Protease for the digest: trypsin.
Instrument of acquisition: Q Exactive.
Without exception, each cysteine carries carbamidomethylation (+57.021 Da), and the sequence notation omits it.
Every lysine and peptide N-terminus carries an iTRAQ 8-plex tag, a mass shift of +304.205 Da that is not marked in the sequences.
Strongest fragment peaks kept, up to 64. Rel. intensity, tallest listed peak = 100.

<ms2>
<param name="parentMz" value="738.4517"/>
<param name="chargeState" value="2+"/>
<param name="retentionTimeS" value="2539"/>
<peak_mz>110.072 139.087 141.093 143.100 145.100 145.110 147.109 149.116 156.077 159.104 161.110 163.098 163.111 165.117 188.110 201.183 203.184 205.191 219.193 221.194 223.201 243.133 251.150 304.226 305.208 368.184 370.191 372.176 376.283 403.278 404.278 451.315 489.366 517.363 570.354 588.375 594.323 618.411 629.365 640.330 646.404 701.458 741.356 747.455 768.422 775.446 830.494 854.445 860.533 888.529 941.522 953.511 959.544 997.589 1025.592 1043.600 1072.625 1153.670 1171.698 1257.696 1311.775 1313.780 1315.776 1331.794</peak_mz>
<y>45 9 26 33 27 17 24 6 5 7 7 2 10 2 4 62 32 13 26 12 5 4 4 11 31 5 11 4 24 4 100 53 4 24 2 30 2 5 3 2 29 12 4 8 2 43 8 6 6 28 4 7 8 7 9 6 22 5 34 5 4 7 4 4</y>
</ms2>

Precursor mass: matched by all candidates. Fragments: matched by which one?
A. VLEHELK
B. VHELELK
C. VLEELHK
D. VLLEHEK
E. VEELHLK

The answer is C, VLEELHK. Count of matched b and y ions: 8 for A, 4 for B, 12 for C, 6 for D and 6 for E.

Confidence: 99%
Interpreted peaks: b1 at 404.278, y1 at 451.315, H immonium at 110.072, b4 at 775.446, y2 at 588.375, b3 at 646.404, b5 at 888.529, a1 at 376.283, b2 at 517.363, y6 at 1072.625, y3 at 701.458, b6 at 1025.592, y5 at 959.544, a4 at 747.455, y4 at 830.494, a6 at 997.589, a5 at 860.533, a3 at 618.411, LE internal at 243.133, a2 at 489.366, y5-H2O at 941.522, LEE internal at 372.176, LH internal at 251.150